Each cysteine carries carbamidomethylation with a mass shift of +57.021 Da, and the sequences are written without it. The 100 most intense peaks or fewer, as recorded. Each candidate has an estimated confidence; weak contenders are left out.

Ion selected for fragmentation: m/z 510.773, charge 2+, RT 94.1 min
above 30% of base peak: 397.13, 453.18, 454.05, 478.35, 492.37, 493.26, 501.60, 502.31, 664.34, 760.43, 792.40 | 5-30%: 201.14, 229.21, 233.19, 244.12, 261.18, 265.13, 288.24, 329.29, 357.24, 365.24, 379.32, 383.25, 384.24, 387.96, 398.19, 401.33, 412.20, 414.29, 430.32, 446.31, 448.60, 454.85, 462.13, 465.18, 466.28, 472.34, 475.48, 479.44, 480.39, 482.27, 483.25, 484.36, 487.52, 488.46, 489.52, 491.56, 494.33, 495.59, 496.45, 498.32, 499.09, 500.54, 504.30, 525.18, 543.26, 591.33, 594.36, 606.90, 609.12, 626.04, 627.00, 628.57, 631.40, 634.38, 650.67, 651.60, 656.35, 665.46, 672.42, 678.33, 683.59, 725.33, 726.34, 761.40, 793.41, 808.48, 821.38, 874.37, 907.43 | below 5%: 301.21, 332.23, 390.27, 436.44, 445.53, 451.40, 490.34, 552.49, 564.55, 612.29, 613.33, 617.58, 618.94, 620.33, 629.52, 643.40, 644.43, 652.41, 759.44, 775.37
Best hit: DLNSLLAM(ox)K (almost certain, 99%)
Modified residues: oxidation on M8
Calculated mass: 1019.5321 Da
Matched intensity: 30%
Backbone bonds with an ion: 7 of 8
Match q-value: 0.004
Precursor neutral mass: 1019.531 Da
Order not fixed by the main ion series: A7-M8
Annotation: 201.14 = a2, 229.21 = b2, 365.24 = y3, 397.13 = y7++, 412.20 = b4-H2O, 430.32 = b4, 453.18 = y8++, 478.35 = y4, 479.44 = y4 M+1, 501.60 = precursor-H2O++, 525.18 = b5-H2O, 543.26 = b5, 591.33 = y5, 656.35 = b6, 678.33 = y6, 775.37 = y7-NH3, 792.40 = y7, 793.41 = y7 M+1, 874.37 = b8

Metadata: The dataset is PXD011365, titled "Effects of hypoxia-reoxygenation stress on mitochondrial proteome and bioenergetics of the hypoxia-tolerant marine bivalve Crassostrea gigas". This sample is of Magallana gigas origin. Sample conditions: material: gill mitochondria; extract: phosphoprotein-enriched mitochondrial proteins. Proteins were subjected to digestion with trypsin. Fragmentation mode: CID. The fragment scans are low resolution (about ±0.5 m/z).